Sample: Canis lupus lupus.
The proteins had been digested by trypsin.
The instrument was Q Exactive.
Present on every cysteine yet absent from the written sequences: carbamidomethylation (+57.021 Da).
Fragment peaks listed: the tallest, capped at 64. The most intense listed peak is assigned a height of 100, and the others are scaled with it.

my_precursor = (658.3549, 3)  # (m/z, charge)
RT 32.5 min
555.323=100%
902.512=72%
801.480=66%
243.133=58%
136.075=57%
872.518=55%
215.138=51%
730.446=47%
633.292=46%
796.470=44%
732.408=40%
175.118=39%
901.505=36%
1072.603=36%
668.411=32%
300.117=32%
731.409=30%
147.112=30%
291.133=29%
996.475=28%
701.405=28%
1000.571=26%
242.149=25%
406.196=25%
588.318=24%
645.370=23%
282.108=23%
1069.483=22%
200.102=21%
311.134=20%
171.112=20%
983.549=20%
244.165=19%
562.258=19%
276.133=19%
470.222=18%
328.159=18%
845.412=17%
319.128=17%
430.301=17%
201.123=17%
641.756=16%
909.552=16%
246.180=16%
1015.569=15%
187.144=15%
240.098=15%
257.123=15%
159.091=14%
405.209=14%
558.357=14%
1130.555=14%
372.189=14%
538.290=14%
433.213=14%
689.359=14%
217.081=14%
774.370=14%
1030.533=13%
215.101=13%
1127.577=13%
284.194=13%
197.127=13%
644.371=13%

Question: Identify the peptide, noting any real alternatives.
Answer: ELFQQQAQQAAATQLGLK
Confidence: 0.99
Other candidates: n/a

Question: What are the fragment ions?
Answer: 147.112 [y1] | 430.301 [y4] | 558.357 [y5] | 730.446 [y7] | 801.480 [y8] | 872.518 [y9] | 1000.571 [y10] | 243.133 [b2] | 774.370 [b6] | 845.412 [b7] | 983.549 [y10-NH3] | 372.189 [b3-H2O] | 215.138 [a2] | 284.194 [internal-LGL] | 328.159 [internal-QQA]

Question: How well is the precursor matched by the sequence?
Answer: The calculated m/z is 658.3532, so the error is +2.6 ppm.

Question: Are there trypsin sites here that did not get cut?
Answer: It has none.

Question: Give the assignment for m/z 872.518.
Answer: m/z 872.518 = y9; the last 9 residues (AAATQLGLK), charge 1+.